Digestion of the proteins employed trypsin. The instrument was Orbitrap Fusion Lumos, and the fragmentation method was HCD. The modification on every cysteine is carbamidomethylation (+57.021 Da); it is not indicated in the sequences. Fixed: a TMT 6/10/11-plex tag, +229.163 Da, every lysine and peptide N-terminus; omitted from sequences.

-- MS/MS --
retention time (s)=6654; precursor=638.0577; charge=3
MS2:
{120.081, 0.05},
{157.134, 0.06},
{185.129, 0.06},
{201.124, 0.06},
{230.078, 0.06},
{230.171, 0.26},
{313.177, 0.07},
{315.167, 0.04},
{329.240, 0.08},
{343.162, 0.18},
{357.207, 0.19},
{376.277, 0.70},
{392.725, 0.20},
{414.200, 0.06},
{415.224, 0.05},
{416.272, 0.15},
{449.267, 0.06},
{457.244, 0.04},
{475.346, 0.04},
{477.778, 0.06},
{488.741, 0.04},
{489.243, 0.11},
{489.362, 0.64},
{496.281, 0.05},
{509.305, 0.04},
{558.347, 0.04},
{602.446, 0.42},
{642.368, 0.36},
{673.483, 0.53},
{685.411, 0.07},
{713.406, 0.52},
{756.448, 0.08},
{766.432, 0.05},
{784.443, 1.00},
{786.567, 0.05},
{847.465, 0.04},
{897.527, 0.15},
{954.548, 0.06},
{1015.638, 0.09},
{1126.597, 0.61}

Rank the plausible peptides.
VSPEAALGGDIALLK
P(correct): 99%
Other contenders: none in contention

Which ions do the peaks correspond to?
784.443 b6+ | 376.277 y1+ | 489.362 y2+ | 1126.597 b10+ | 673.483 y4+ | 713.406 b5+ | 602.446 y3+ | 642.368 b4+ | 230.171 whole tag | 343.162 internal LGGD | 416.272 b2+ | 897.527 b7+ | 1015.638 y8+ | 329.240 b1+ | 756.448 a6+ | 685.411 a5+ | 185.129 internal AL | 954.548 b8+ | 157.134 internal AL-CO | 230.078 internal GGD | 786.567 y5+ | 766.432 b6-H2O+